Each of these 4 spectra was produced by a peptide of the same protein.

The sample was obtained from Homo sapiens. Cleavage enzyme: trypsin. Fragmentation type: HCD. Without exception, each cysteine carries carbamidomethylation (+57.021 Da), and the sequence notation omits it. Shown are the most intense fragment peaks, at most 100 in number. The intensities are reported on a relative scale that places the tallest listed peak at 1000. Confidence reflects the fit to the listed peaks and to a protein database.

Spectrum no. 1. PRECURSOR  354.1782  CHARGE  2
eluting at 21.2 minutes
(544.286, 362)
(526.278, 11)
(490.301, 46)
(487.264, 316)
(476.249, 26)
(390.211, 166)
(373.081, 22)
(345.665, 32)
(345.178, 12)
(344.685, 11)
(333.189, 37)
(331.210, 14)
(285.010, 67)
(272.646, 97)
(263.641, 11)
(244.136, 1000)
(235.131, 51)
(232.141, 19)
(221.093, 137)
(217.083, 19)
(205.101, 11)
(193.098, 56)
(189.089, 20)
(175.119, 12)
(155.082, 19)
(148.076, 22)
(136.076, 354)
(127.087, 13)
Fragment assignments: int(GP-CO) at 127.09, imm(Y) at 136.08, int(GP) at 155.08, y(1) at 175.12, a(2) at 193.10, b(2) at 221.09, y(2) at 232.14, y(5)-H2O(2+) at 235.13, y(5)(2+) at 244.14, y(6)-H2O(2+) at 263.64, y(6)(2+) at 272.65, y(3) at 333.19, precursor-NH3(2+) at 345.67, y(4) at 390.21, y(5) at 487.26, y(6)-H2O at 526.28, y(6) at 544.29
Peptide: YGPGTGR 0.99

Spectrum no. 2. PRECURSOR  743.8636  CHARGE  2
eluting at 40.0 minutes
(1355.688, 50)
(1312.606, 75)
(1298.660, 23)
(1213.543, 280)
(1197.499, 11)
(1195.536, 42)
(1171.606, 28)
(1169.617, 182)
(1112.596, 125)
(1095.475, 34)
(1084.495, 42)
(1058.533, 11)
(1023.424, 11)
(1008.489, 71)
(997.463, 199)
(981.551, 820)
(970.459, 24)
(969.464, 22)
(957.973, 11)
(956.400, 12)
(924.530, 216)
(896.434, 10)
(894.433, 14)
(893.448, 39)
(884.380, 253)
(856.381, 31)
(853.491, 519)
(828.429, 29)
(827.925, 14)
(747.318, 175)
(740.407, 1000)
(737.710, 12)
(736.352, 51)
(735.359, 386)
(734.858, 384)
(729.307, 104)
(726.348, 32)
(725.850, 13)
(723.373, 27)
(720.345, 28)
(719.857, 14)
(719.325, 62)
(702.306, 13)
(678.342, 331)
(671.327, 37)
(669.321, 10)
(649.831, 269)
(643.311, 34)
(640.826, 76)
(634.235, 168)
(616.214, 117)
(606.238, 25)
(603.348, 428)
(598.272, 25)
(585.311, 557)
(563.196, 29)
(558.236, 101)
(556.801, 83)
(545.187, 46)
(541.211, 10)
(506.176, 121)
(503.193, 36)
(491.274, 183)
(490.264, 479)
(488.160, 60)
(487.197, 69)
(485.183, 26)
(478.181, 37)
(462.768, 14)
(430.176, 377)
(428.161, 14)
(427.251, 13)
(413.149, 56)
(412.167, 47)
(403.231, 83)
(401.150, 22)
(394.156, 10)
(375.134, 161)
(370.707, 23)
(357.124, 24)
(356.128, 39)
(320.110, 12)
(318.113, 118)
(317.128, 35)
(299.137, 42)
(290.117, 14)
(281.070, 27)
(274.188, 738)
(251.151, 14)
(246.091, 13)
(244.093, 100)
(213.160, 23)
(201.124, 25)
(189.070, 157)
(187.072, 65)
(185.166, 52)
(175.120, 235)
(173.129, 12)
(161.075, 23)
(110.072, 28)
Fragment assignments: imm(H) at 110.07, a(2) at 161.08, int(LS-CO) at 173.13, y(1) at 175.12, int(GQ[+0.9840]) at 187.07, b(2) at 189.07, int(LS) at 201.12, int(GQ[+0.9840]G) at 244.09, int(GMG) at 246.09, int(IH) at 251.15, y(2) at 274.19, a(3) at 290.12, int(GMGA) at 317.13, b(3) at 318.11, b(4)-H2O at 357.12, b(4) at 375.13, y(3) at 403.23, y(7)(2+) at 427.25, y(8)(2+) at 462.77, a(5) at 478.18, b(5)-H2O at 488.16, y(4) at 490.26, y(9)(2+) at 491.27, b(5) at 506.18, b(6)-H2O at 545.19, y(10)(2+) at 556.80, b(6) at 563.20, y(11)(2+) at 585.31, b(12)-H2O(2+) at 598.27, y(5) at 603.35, a(7) at 606.24, b(7) at 634.24, y(12)-H2O(2+) at 640.83, y(12)(2+) at 649.83, y(13)(2+) at 678.34, a(8) at 719.33, b(8)-H2O at 729.31, precursor-H2O(2+) at 734.86, precursor-H2O(2+) iso1 at 735.36, y(6) at 740.41, b(8) at 747.32, y(7) at 853.49, a(9) at 856.38, b(9) at 884.38, y(8) at 924.53, a(10) at 969.46, a(10) iso1 at 970.46, y(9) at 981.55, b(10) at 997.46, b(11) at 1084.50, y(10) at 1112.60, y(11) at 1169.62, b(12)-H2O at 1195.54, b(12) at 1213.54, y(12) at 1298.66, b(13) at 1312.61, y(13) at 1355.69
Peptide: MGQ[+0.9840]GMGAIHLSEVR 0.99

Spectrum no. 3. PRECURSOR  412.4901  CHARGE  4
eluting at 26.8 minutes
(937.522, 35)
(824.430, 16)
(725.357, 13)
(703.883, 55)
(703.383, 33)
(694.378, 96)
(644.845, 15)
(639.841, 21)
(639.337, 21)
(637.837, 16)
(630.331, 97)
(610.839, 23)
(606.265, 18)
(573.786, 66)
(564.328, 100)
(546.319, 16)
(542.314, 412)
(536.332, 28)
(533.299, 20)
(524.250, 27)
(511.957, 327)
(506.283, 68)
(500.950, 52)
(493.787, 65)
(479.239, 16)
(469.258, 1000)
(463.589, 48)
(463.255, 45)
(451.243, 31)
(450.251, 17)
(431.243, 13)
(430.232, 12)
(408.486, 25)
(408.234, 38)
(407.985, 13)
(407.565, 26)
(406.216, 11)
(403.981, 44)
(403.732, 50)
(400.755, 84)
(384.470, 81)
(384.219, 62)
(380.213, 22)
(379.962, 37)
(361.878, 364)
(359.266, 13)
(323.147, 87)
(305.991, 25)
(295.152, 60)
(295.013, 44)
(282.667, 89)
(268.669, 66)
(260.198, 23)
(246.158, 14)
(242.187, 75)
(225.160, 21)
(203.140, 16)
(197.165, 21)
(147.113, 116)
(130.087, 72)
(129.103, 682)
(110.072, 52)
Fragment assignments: imm(H) at 110.07, y(1)-H2O at 129.10, y(1)-NH3 at 130.09, y(1) at 147.11, b(2)-NH3 at 225.16, b(2) at 242.19, y(2) at 260.20, b(6)(2+) at 282.67, int(GGAH) at 323.15, y(3) at 359.27, y(10)(3+) at 361.88, y(15)(4+) at 384.22, y(15)(4+) iso1 at 384.47, y(7)(2+) at 400.76, y(11)(3+) at 407.57, precursor-H2O(4+) at 407.99, precursor-NH3(4+) at 408.23, precursor-NH3(4+) iso1 at 408.49, b(13)(3+) at 430.23, y(12)(3+) at 431.24, y(13)(3+) at 450.25, b(14)(3+) at 463.26, b(14)(3+) iso1 at 463.59, y(14)(3+) at 469.26, y(9)(2+) at 493.79, b(15)(3+) at 500.95, y(15)(3+) at 511.96, a(6) at 536.33, y(10)(2+) at 542.31, b(6)-H2O at 546.32, b(6) at 564.33, y(11)(2+) at 610.84, b(13)(2+) at 644.85, b(14)(2+) at 694.38, y(14)(2+) at 703.38, y(14)(2+) iso1 at 703.88
Peptide: LKGGAHPGEGRVEVLK 0.99

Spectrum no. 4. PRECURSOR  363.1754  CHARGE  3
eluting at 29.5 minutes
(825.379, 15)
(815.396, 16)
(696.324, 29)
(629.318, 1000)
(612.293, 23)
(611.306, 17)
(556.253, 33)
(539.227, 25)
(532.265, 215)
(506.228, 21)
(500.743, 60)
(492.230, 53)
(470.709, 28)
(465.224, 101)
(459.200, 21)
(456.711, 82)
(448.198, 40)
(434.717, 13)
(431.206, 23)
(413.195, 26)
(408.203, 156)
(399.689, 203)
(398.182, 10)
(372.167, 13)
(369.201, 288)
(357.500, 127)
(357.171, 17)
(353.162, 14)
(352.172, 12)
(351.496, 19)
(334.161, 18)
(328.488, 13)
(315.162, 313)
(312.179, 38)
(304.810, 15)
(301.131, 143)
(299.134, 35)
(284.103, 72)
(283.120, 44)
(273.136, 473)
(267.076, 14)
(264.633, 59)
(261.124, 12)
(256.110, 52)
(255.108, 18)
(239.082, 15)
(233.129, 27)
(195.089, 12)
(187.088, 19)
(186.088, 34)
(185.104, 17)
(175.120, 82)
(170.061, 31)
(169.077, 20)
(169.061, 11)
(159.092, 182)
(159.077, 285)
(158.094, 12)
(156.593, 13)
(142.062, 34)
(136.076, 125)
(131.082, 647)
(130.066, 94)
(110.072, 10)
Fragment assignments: imm(H) at 110.07, a(2) at 131.08, imm(Y) at 136.08, y(2)(2+) at 156.59, y(1)-NH3 at 158.09, b(2) at 159.08, imm(W) at 159.09, y(1) at 175.12, y(3)(2+) at 185.10, int(AN) at 186.09, int(GH) at 195.09, int(PY-CO) at 233.13, b(3)-H2O at 255.11, int(PY) at 261.12, int(NW-CO) at 273.14, int(NW) at 301.13, y(2) at 312.18, y(5)(2+) at 315.16, y(3)-NH3 at 352.17, precursor-H2O(3+) at 357.17, precursor-NH3(3+) at 357.50, y(3) at 369.20, int(ANW) at 372.17, int(NWP) at 398.18, y(6)-NH3(2+) at 399.69, y(6)(2+) at 408.20, a(4) at 431.21, b(8)-H2O(2+) at 448.20, y(7)-NH3(2+) at 456.71, b(4) at 459.20, y(7)(2+) at 465.22, y(8)-NH3(2+) at 492.23, y(8)(2+) at 500.74, y(4) at 532.27, b(5)-NH3 at 539.23, b(5) at 556.25, y(5)-NH3 at 612.29, y(5) at 629.32, y(6) at 815.40
Peptide: SANWPYGHR 0.99

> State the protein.
Lysyl oxidase homolog 3 (LOXL3, P58215).

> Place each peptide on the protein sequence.
YGPGTGR (100-106), LKGGAHPGEGRVEVLK (309-324), MGQGMGAIHLSEVR (362-375), SANWPYGHR (567-575).

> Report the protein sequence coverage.
Coverage by residue: 46 of 753 (6%).